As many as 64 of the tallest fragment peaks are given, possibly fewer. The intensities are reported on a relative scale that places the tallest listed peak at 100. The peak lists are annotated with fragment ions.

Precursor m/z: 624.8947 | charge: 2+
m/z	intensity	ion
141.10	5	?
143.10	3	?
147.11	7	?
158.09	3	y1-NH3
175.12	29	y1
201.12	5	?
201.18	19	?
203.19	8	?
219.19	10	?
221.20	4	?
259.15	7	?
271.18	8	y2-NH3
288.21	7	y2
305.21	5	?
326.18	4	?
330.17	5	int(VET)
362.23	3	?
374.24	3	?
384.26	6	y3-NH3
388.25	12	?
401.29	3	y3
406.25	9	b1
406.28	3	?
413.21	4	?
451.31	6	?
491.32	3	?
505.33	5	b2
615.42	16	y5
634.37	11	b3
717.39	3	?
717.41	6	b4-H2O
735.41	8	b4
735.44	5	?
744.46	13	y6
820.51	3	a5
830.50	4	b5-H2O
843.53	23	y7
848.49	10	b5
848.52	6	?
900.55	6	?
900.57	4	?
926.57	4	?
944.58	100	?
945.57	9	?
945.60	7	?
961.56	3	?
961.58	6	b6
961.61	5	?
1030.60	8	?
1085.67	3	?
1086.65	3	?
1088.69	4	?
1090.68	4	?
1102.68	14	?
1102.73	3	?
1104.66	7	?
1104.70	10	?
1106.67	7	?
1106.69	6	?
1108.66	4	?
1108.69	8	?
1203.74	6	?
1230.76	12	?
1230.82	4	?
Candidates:
1. [+304.2054]-TVETLLLR (prob. 99%)
Chemical formula: C49[13C]7H101N14[15N]O16
Calculated mass: 1247.7756 Da
Precursor error: -0.6 ppm
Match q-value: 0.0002
Source protein: Acyl-CoA dehydrogenase family member 9 (ACAD9, A0ABI7WV24)
Location: 511-518
Neutral mass: 1247.775 Da
Order not shown by the fragments: none

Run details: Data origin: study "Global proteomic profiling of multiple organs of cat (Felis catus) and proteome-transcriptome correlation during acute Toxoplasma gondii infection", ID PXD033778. In terms of species, the sample is from Felis catus. Cats were orally infected with Toxoplasma gondii PRU cysts or given PBS, and six organs were harvested on day 7 post-infection. iTRAQ 8-plex proteomics compared infected and control cats in each organ. The sample: time: 7 days post-infection. The protease here was trypsin. Instrument = TripleTOF 5600.